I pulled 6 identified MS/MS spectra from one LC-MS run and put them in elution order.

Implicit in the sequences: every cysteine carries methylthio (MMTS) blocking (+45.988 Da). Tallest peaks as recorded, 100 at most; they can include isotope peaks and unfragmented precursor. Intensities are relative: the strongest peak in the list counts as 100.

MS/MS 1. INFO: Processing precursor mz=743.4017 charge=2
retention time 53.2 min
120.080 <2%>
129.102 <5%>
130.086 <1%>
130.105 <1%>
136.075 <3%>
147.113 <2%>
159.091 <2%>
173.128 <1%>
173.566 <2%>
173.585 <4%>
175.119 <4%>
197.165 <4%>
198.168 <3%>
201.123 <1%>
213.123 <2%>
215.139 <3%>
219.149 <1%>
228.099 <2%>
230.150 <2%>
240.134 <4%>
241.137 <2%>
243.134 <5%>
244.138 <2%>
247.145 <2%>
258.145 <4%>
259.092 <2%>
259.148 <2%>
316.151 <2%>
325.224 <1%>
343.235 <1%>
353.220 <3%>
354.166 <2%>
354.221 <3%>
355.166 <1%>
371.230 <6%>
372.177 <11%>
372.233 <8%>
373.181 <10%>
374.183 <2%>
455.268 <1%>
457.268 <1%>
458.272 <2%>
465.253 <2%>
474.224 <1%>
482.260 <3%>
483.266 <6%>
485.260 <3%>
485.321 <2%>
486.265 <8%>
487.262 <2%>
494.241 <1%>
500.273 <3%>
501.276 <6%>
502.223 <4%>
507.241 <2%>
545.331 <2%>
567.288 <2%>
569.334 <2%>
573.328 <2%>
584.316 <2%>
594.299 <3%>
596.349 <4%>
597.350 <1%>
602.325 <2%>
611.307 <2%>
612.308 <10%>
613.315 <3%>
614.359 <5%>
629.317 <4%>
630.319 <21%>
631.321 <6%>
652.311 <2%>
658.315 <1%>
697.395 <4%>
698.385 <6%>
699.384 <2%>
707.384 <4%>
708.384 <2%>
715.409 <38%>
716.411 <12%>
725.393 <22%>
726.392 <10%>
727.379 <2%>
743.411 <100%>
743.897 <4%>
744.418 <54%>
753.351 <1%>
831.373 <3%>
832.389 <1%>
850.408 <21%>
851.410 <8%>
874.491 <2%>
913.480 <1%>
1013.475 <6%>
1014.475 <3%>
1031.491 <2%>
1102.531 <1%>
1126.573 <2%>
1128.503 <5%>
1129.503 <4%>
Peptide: VFLDHSTLPDTLK, 0.90
Elemental formula: C68H108N16O21
Precursor error: +0.9 ppm
Share of listed intensity explained: 8%
Cleavages seen: 5 of 12
Taxon: Mus musculus
Peak assignments: 147.11 y1; 573.33 y5; 874.49 y8; 1126.57 y10; 247.15 b2; 612.31 b5; 913.48 b8; 129.10 y1-H2O; 130.09 y1-NH3; 343.24 y3-H2O; 594.30 b5-H2O; 219.15 a2; 584.32 a5; 120.08 F immonium; 130.11 y1-H2O iso1; 613.32 b5 iso1

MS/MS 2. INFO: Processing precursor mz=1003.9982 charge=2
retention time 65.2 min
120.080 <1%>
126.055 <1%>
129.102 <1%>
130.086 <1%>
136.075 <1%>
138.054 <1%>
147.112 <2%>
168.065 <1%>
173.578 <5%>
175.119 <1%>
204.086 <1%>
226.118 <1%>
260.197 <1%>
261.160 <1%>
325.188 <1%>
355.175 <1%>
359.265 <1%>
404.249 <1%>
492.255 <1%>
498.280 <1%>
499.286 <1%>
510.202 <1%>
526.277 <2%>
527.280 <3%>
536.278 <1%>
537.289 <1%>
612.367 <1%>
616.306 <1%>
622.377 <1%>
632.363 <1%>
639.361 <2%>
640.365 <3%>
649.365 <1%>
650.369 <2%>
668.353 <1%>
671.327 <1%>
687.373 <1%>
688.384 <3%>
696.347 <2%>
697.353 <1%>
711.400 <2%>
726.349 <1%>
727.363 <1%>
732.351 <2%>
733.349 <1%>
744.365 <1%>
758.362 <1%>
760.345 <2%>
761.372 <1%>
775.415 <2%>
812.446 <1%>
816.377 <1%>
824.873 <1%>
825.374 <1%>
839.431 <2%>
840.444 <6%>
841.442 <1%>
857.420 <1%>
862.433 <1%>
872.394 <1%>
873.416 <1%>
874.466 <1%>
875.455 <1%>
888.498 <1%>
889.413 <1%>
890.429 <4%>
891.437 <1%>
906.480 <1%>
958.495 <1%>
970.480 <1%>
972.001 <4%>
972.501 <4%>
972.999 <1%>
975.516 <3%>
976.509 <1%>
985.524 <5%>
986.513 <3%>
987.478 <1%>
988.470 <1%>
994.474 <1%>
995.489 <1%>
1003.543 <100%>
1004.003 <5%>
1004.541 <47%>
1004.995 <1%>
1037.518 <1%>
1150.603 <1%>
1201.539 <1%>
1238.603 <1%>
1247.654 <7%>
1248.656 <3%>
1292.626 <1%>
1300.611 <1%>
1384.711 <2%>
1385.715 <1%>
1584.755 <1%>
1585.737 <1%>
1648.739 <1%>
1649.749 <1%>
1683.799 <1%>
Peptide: FSQM(+15.99)LHPIFEEASDVIK, 0.99
Elemental formula: C91H139N21O28S
Precursor error: -0.0 ppm
Share of listed intensity explained: 17%
Cleavages seen: 9 of 16
Taxon: Mus musculus
Peak assignments: 147.11 y1; 260.20 y2; 359.27 y3; 632.36 y6; 1037.52 y9; 1150.60 y10; 1247.65 y11; 1384.71 y12; 510.20 b4; 760.35 b6; 970.48 b8; 1648.74 b14; 824.87 b14^2; 129.10 y1-H2O; 130.09 y1-NH3; 873.42 y8-NH3; 696.35 b6-CH4SO; 906.48 b8-CH4SO; 1683.80 b15-CH4SO; 732.35 a6; 972.00 p-CH4SO^2; 995.49 p-NH3^2; 1004.00 p^2; 120.08 F immonium; 697.35 b6-CH4SO iso1; 733.35 a6 iso1; 825.37 b14^2 iso1; 972.50 p-CH4SO^2 iso1; 973.00 p-CH4SO^2 iso2; 1248.66 y11 iso1; 1385.72 y12 iso1; 1649.75 b14 iso1

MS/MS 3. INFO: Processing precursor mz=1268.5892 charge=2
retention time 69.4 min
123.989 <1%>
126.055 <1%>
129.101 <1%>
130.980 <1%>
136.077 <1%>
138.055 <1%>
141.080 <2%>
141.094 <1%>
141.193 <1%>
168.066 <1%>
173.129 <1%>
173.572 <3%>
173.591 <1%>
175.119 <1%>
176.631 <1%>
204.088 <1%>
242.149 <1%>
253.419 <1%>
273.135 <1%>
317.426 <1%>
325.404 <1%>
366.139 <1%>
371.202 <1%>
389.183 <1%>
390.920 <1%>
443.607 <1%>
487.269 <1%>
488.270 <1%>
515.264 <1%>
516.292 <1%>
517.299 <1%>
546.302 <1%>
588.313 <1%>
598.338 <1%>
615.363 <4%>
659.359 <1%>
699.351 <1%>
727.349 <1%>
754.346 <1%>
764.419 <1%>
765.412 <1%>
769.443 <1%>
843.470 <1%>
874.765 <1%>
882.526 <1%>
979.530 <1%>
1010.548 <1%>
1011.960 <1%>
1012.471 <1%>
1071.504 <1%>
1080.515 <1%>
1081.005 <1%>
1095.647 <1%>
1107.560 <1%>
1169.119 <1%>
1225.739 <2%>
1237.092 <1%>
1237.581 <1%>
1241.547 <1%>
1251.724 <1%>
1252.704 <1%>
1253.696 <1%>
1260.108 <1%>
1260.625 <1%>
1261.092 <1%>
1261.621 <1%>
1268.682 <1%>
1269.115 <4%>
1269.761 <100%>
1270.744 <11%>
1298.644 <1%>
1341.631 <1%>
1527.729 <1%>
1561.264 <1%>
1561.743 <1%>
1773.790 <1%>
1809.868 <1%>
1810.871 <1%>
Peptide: ITYHPDGPEGQAYEVDFTPPFR, 0.90
Elemental formula: C117H162N28O36
Precursor error: -2.7 ppm
Share of listed intensity explained: 4%
Cleavages seen: 7 of 21
Taxon: Mus musculus
Peak assignments: 175.12 y1; 516.29 y4; 764.42 y6; 1107.56 y9; 1341.63 y11; 1809.87 y16; 515.26 b4; 727.35 b6; 1071.50 y19-NH3^2; 487.27 a4; 699.35 a6; 1260.11 p-NH3^2; 136.08 Y immonium; 488.27 a4 iso1; 517.30 y4 iso1

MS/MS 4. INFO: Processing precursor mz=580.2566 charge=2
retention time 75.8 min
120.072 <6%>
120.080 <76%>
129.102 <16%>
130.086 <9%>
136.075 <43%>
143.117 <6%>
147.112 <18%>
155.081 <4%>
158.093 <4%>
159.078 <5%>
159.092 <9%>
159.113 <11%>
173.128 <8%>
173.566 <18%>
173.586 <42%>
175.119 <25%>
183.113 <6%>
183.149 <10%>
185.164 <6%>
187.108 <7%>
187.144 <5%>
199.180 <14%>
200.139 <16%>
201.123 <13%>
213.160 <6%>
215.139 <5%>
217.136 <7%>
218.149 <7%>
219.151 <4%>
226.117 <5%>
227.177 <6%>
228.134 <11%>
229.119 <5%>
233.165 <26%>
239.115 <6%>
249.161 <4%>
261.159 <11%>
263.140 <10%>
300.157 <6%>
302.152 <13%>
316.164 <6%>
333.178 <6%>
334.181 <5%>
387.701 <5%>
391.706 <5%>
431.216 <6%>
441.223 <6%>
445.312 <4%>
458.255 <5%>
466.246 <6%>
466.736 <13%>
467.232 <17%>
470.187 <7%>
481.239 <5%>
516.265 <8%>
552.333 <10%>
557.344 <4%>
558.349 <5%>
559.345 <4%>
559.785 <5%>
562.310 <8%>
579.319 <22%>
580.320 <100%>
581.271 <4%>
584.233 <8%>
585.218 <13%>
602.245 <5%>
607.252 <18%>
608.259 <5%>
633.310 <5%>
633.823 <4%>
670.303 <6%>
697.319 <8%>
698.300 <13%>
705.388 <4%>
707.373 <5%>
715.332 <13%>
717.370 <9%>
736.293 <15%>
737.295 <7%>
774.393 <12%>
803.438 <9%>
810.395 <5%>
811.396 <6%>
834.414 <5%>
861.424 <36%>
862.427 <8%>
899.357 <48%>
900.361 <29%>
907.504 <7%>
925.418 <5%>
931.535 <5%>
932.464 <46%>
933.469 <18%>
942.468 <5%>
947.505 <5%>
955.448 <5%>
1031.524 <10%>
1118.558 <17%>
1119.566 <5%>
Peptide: FLYECPWR, 0.98
Elemental formula: C55H74N12O12S2
Precursor error: -0.4 ppm
Share of listed intensity explained: 27%
Cleavages seen: 5 of 7
Peak assignments: 175.12 y1; 458.26 y3; 607.25 y4; 736.29 y5; 899.36 y6; 261.16 b2; 158.09 y1-NH3; 441.22 y3-NH3; 233.17 a2; 120.08 F immonium; 136.08 Y immonium; 159.09 W immonium; 608.26 y4 iso1; 737.30 y5 iso1; 900.36 y6 iso1

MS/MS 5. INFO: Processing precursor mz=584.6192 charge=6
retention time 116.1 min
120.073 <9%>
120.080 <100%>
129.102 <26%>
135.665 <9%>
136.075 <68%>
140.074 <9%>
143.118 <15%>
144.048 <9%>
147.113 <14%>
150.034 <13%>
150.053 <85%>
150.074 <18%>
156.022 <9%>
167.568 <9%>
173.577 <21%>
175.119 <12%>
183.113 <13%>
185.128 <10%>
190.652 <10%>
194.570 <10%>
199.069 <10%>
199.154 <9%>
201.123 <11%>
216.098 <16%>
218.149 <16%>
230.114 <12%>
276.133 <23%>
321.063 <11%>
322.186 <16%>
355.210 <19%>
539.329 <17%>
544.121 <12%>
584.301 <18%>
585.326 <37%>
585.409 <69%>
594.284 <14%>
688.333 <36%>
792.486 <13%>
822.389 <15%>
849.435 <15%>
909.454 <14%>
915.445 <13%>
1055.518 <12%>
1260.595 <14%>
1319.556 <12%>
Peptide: FQSSAVMALQEASEAYLVGLFEDTNLCAIHAK, 0.90
Elemental formula: C154H240N38O49S3
Precursor error: +2.8 ppm
Share of listed intensity explained: 46%
Cleavages seen: 9 of 31
Peak assignments: 147.11 y1; 218.15 y2; 355.21 y3; 539.33 y5; 688.33 y6; 230.11 y6^3; 915.45 y8; 1260.60 y11; 276.13 b2; 822.39 b8; 129.10 y1-H2O; 201.12 y2-NH3; 185.13 int. AL; 216.10 int. QS; 322.19 int. AIH; 120.08 F immonium; 136.08 Y immonium

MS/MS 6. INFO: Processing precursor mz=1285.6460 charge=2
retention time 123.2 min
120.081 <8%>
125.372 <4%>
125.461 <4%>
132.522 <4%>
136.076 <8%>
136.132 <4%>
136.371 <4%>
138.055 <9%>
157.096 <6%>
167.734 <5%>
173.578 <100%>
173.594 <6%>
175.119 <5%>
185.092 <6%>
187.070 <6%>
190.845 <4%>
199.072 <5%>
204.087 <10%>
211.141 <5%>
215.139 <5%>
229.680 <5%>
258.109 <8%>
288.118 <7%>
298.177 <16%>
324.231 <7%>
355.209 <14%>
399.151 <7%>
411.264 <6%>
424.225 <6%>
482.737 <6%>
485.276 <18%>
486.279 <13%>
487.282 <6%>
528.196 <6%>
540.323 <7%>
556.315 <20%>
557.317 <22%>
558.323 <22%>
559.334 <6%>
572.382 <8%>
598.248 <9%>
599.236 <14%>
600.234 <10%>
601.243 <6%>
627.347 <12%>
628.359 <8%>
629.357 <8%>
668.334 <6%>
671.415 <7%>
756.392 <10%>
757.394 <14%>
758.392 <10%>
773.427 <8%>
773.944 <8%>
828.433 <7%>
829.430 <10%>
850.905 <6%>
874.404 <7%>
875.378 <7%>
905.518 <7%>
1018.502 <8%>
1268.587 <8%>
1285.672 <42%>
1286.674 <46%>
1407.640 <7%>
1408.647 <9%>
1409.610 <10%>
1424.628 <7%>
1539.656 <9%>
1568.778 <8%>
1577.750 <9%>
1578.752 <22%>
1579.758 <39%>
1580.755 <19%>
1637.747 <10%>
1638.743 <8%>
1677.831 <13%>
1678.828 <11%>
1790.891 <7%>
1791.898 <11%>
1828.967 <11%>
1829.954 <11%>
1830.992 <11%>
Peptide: SPLIFLYVVDTCLEEDDLQALK, 0.90
Elemental formula: C116H184N24O37S2
Precursor error: +3.1 ppm
Share of listed intensity explained: 12%
Cleavages seen: 7 of 21
Taxon: Mus musculus
Peak assignments: 572.38 y5; 1637.75 y14; 185.09 b2; 298.18 b3; 411.26 b4; 558.32 b5; 671.42 b6; 540.32 b5-H2O; 157.10 a2; 120.08 F immonium; 136.08 Y immonium; 1638.74 y14 iso1

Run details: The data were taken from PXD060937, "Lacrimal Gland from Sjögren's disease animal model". Organism of origin: Mus musculus. Experimental condition: material: lacrimal gland; strain: NOR/LtJ (NOD-derived); health: Sjögren's disease model (dry eye); time: 38 weeks of age; extract: urea lysate, S-Trap tryptic digest. The proteins were cleaved with trypsin. Precursors were fragmented using HCD; instrument: Orbitrap Fusion ETD.